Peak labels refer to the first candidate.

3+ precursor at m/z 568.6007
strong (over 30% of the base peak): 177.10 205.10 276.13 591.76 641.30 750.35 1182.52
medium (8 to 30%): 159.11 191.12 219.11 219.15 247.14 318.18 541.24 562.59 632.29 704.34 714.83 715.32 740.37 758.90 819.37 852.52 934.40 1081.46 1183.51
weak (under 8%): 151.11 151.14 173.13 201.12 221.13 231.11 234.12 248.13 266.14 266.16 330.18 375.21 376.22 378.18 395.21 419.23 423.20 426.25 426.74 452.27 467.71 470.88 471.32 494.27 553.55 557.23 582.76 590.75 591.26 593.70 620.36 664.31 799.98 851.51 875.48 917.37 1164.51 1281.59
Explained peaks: 177.10 a2, 205.10 b2, 591.76 y10²⁺, 641.30 y11²⁺, 750.35 y13²⁺, 276.13 b3, 1182.52 y10, 219.11 int(FA), 714.83 y12²⁺, 191.12 int(FA-CO), 541.24 y9²⁺, 219.15 int(FV-CO), 934.40 y8, 318.18 int(AFV), 247.14 int(FV), 819.37 y7, 632.29 y11-H2O²⁺, 582.76 y10-H2O²⁺, 201.12 int(VT), 1281.59 y11, 173.13 int(VT-CO), 419.23 int(AFVT), 452.27 y4, 395.21 a4, 266.16 y2, 151.14 y1, 423.20 b4, 1164.51 y10-H2O, 467.71 y8²⁺
Peptide: GFAFVTFDDHDSVDK[Label:2H(4)]
Chance of being right: 99%
Also possible: none close
Theoretical neutral mass: 1702.7777 Da; Error: +1.5 ppm; Matched intensity: 74%; Bond coverage: 10 of 14; Order not shown by the fragments: G1-F2, D9-D11, S12-V13

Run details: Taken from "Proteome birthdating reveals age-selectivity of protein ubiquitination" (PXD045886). Sample species: Homo sapiens. Experimental condition: treatment: vehicle (DMSO). Digestion enzyme: trypsin. The instrument was Orbitrap Fusion Lumos, and the fragmentation method was HCD.